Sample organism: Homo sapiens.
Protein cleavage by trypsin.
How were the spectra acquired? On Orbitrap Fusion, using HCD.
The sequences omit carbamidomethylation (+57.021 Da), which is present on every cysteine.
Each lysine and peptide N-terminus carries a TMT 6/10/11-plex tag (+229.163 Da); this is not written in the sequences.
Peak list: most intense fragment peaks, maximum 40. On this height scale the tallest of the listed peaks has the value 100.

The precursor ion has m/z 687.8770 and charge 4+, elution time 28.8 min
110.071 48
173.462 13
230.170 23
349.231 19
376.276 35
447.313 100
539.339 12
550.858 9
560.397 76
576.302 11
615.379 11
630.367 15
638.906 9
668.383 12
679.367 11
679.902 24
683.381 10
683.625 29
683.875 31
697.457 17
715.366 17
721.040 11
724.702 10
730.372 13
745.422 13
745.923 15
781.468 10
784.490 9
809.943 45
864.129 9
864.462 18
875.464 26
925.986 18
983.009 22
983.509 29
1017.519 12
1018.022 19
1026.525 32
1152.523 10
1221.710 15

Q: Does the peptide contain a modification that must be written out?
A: No, none.

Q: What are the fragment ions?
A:
ion	m/z
y1 +K	376.276
y2 +A	447.313
y3 +L	560.397
y4 +H	697.457
y4^2	349.231
y5 +S	784.490
b4	630.367
b6^2 +KI	550.858
b7^2 +E	615.379
b8^2 +E	679.902
b9^2 +M	745.422
b10^2 +E	809.943
b11^2 +M	875.464
b12^2 +T	925.986
b13^2 +N	983.009
b14^2 +S	1026.525
b15^3 +H	730.372
b14-18^2	1017.519
p-18^4	683.381
p-17^4	683.625
Imm-H	110.071
whole tag	230.170
p-17^4 iso1	683.875
b9^2 iso1	745.923
b13^2 iso1	983.509
b14-18^2 iso1	1018.022

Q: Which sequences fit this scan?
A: TALDKIEEMEMTNSHLAK - near certain, 99%

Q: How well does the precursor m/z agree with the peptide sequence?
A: The mass error is -0.6 ppm, as the calculated m/z is 687.8774.

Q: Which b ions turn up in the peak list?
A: b4, b6, b7, b8, b9, b10, b11, b12, b13, b14 and b15.

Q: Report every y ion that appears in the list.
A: y1, y2, y3, y4 and y5.

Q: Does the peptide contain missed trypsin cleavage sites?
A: 1, after K5.